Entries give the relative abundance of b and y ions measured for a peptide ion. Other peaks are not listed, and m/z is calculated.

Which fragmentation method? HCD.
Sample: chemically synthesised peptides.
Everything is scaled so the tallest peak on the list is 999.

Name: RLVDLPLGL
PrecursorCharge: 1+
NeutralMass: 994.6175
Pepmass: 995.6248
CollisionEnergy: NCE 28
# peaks
1. 369.261|44 (b(3))
2. 399.260|65 (y(4))
3. 484.288|999 (b(4))
4. 597.372|200 (b(5))
5. 807.509|49 (b(7))
6. 864.530|64 (b(8))
$$$$

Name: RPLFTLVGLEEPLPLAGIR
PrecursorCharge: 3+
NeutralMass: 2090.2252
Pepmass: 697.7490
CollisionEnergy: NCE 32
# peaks
1. 175.119|53 (y(1))
2. 313.703|302 (y(6)^2+)
3. 345.224|26 (y(3))
4. 364.726|27 (b(6)^2+)
5. 370.245|36 (y(7)^2+)
6. 414.261|49 (b(7)^2+)
7. 416.262|80 (y(4))
8. 418.771|74 (y(8)^2+)
9. 442.771|139 (b(8)^2+)
10. 499.313|28 (b(9)^2+)
11. 514.314|26 (b(4))
12. 529.346|32 (y(5))
13. 563.835|43 (b(10)^2+)
14. 615.361|46 (b(5))
15. 626.398|722 (y(6))
16. 728.445|178 (b(6))
17. 739.482|65 (y(7))
18. 827.514|254 (b(7))
19. 836.535|999 (y(8))
20. 884.535|528 (b(8))
21. 965.578|175 (y(9))
22. 997.619|202 (b(9))
23. 1094.620|128 (y(10))
24. 1126.662|174 (b(10))
25. 1255.704|217 (b(11))
26. 1264.726|48 (y(12))
$$$$

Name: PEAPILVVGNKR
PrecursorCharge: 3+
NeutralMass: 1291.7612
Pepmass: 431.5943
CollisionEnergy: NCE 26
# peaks
1. 175.119|199 (y(1))
2. 227.103|314 (b(2))
3. 287.177|373 (y(5)^2+)
4. 298.140|160 (b(3))
5. 336.711|141 (y(6)^2+)
6. 474.278|719 (y(4))
7. 498.322|228 (y(9)^2+)
8. 508.277|559 (b(5))
9. 533.840|450 (y(10)^2+)
10. 573.347|999 (y(5))
11. 598.362|276 (y(11)^2+)
12. 621.361|657 (b(6))
13. 672.415|308 (y(6))
14. 720.429|238 (b(7))
$$$$

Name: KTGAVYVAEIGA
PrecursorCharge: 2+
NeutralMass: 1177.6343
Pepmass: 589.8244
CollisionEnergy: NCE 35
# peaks
1. 147.076|663 (y(2))
2. 230.150|21 (b(2))
3. 260.160|235 (y(3))
4. 310.674|26 (b(6)^2+)
5. 358.208|70 (b(4))
6. 360.208|85 (b(7)^2+)
7. 395.727|35 (b(8)^2+)
8. 457.277|248 (b(5))
9. 460.248|35 (b(9)^2+)
10. 620.340|408 (b(6))
11. 719.409|483 (b(7))
12. 790.446|476 (b(8))
13. 919.488|999 (b(9))
14. 1032.572|66 (b(10))
$$$$

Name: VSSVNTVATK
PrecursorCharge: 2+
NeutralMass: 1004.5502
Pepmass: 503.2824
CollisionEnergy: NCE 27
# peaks
1. 147.113|375 (y(1))
2. 187.108|465 (b(2))
3. 319.198|87 (y(3))
4. 410.232|71 (y(8)^2+)
5. 453.748|71 (y(9)^2+)
6. 487.251|66 (b(5))
7. 633.357|457 (y(6))
8. 732.425|162 (y(7))
9. 819.457|999 (y(8))
10. 859.452|74 (b(9))
11. 906.489|540 (y(9))
$$$$

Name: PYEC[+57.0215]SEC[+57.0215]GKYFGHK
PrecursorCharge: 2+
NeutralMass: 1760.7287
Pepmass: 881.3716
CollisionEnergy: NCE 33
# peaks
1. 261.123|999 (b(2))
2. 284.172|330 (y(2))
3. 341.193|467 (y(3))
4. 390.166|821 (b(3))
5. 488.262|452 (y(4))
6. 550.197|234 (b(4))
7. 651.325|401 (y(5))
8. 686.792|344 (y(11)^2+)
9. 751.314|435 (y(12)^2+)
10. 808.319|221 (b(13)^2+)
11. 832.845|219 (y(13)^2+)
12. 836.441|351 (y(7))
13. 996.472|425 (y(8))
14. 1125.515|387 (y(9))
15. 1212.547|482 (y(10))
16. 1372.577|540 (y(11))
17. 1501.620|393 (y(12))
$$$$